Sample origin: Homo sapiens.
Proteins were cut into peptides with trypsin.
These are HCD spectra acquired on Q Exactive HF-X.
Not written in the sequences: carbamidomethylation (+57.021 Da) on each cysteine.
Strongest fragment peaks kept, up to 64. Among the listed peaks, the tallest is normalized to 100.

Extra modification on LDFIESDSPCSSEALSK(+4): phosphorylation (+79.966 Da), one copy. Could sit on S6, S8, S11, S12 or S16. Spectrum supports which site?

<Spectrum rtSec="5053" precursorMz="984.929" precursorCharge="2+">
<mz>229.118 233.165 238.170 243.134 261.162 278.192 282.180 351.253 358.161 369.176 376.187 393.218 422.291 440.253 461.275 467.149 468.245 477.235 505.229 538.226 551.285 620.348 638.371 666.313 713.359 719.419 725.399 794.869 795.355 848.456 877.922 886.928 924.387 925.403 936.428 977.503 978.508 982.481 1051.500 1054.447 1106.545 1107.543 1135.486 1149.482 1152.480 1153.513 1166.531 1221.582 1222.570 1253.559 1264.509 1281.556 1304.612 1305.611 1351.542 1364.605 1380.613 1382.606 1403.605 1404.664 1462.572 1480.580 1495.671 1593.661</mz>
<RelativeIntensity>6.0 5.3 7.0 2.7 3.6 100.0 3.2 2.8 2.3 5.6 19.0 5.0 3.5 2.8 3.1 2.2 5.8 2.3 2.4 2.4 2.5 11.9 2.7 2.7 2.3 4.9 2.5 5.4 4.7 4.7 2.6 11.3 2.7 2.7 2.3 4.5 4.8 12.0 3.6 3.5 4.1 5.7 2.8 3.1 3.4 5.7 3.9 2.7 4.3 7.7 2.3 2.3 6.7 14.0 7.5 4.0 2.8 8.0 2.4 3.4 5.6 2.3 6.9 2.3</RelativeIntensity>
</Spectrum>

Supporting ion data: y10 at 1149.482 and y11 at 1264.509. Fit: S8, not S6. Ion evidence (y7 at 725.399 and y9 at 982.481) fits S8, not S11. Modification at S8 explains y6 at 638.371, y7 at 725.399 and y9 at 982.481; modification at S12 does not. The residue carrying it is S8: LDFIESDS(ph)PCSSEALSK(+4).

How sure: 0.99
Matched peaks: 229.118: b2 | 238.170: y2 | 351.253: y3 | 376.187: b3 | 422.291: y4 | 477.235: internal FIES | 505.229: internal DFIE | 620.348: y6-H2O | 638.371: y6 | 725.399: y7 | 982.481: y9 | 1051.500: y10-H3PO4 | 1149.482: y10 | 1166.531: y11-H3PO4 | 1253.559: y12-H3PO4 | 1264.509: y11 | 1351.542: y12 | 1382.606: y13-H3PO4 | 1462.572: y13-H2O | 1480.580: y13 | 1495.671: y14-H3PO4 | 1593.661: y14